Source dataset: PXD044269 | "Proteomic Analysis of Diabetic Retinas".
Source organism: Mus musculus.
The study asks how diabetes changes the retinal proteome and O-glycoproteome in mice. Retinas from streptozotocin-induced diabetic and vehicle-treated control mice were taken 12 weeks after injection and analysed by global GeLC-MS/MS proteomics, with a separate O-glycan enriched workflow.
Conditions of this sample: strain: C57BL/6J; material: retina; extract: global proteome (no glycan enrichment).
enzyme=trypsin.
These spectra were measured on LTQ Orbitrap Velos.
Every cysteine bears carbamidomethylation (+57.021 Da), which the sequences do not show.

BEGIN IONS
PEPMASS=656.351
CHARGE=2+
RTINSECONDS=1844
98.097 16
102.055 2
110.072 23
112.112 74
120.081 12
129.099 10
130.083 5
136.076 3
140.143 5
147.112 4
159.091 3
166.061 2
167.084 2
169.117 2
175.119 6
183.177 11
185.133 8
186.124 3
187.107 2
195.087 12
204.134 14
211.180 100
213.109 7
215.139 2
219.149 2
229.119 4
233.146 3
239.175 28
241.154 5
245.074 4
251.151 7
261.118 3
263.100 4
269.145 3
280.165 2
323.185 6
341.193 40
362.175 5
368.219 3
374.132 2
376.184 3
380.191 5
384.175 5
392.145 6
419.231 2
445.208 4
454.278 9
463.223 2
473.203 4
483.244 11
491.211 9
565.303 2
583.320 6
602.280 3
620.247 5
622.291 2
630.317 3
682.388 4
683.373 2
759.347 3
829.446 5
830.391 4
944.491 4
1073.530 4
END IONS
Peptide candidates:
* [+26.0157]-VLEDFVEIHGK [90%]
Mods: an acetaldehyde adduct on the N-terminus; Share of listed intensity explained: 64%; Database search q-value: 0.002; Taxon: Mus musculus; Order not fixed by the main ion series: V1-L2
Annotated peaks: y1 147.112, y2 204.134, y3 341.193, y4 454.278, y5 583.320, y6 682.388, y7 829.446, y8 944.491, y9 1073.530, b2 239.175, b3 368.219, b4 483.244, b5 630.317, y2-H2O 186.124, y2-NH3 187.107, y3-H2O 323.185, y5-H2O 565.303, a1 98.097, a2 211.180, internal HG 195.087, internal VE 229.119, internal ED 245.074, internal IH 251.151, internal DF 263.100, internal EDF-H2O 374.132, internal FVE 376.184, internal EIH 380.191, internal EDF 392.145, internal EDFV 491.211, Imm-E 102.055, Imm-H 110.072, Imm-F 120.081